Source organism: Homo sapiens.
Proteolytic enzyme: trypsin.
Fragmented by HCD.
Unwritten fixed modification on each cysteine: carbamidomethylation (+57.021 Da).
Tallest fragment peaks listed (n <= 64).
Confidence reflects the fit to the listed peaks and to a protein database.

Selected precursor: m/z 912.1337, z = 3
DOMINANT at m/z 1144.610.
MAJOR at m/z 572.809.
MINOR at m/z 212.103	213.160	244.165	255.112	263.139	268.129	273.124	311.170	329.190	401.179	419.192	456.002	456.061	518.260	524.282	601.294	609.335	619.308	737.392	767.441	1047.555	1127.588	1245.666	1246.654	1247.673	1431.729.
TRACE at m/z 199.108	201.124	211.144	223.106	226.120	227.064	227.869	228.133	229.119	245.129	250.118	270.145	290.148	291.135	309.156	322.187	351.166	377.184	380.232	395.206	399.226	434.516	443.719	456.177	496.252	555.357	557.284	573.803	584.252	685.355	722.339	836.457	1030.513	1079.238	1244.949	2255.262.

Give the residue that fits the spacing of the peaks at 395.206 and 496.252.
Observed difference: 101.046. Matching residue: threonine (T). Residue mass: 101.048.

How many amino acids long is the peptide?
Length: 24 residues.

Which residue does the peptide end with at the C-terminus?
Arginine (R).

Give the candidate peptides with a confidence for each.
(ac)-FTQVTPTSLSAQWTPPNVQLTGYR, probability 99%

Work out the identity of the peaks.
199.108 internal TP | 201.124 internal VT | 212.103 internal PN | 228.133 internal QV | 263.139 a2+ | 273.124 b2-H2O+ | 291.135 b2+ | 309.156 internal PPN | 311.170 internal PNV | 395.206 y3+ | 399.226 internal VTPT | 401.179 b3-H2O+ | 419.192 b3+ | 496.252 y4+ | 518.260 b4+ | 524.282 y9++ | 572.809 y10++ | 601.294 b5-H2O+ | 609.335 y5+ | 619.308 b5+ | 737.392 y6+ | 836.457 y7+ | 1047.555 y9+ | 1127.588 y10-NH3+ | 1144.610 y10+ | 1245.666 y11+ | 1431.729 y12+

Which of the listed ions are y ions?
y3, y4, y5, y6, y7, y9, y10, y11 and y12.

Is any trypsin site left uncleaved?
None were missed.

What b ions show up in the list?
b2, b3, b4 and b5.

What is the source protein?
Fibronectin (FN1, P02751), residues 1821 to 1844.